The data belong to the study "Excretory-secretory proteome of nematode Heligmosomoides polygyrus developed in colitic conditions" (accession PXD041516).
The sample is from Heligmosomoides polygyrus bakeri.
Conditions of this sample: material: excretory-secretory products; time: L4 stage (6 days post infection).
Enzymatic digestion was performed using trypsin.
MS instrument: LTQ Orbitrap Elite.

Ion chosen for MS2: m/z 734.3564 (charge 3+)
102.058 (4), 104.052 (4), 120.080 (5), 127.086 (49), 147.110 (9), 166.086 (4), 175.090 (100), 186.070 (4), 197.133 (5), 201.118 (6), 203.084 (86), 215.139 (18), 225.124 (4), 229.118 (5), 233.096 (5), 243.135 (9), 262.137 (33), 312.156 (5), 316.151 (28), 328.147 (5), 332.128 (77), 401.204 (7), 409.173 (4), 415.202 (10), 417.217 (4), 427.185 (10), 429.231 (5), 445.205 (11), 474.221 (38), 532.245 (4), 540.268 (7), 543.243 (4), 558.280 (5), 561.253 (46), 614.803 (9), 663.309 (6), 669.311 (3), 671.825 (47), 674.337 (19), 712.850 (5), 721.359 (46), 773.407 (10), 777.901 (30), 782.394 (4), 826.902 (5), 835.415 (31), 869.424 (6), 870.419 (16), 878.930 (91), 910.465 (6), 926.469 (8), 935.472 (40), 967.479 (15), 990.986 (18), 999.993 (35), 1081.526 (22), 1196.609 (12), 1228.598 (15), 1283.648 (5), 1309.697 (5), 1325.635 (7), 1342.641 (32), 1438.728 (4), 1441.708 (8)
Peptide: AMELSDLVNFNGHVISPDDK
Posterior probability: 99%
Chemical formula: C95H149N25O33S
Calculated mass: 2200.0470 Da
Explained intensity: 83%
Backbone bonds with an ion: 16 of 19
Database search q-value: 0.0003
Measured neutral mass: 2200.047 Da
Annotated peaks:
a_2 175.090
y_16++ 878.930
b_2 203.084
b_3 332.128
y_12++ 671.825
y_13++ 721.359
y_5 561.253
y_17++ 935.472
y_4 474.221
y_18++ 999.993
y_2 262.137
y_12 1342.641
y_15++ 835.415
y_14++ 777.901
internal-LSD 316.151
y_10 1081.526
y_6 674.337
y_18-H2O++ 990.986
internal-EL-CO 215.139
y_16-NH3++ 870.419
y_9 967.479
y_11 1228.598
y_7 773.407
y_11++ 614.803
internal-EL 243.135
y_13 1441.708
y_17-H2O++ 926.469
y_12-NH3++ 663.309
y_8 910.465
internal-DL 229.118
y_13-NH3++ 712.850
y_15-NH3++ 826.902
imm(F) 120.080
internal-EL-H2O 225.124
imm(M) 104.052
y_5-H2O 543.243
b_5 532.245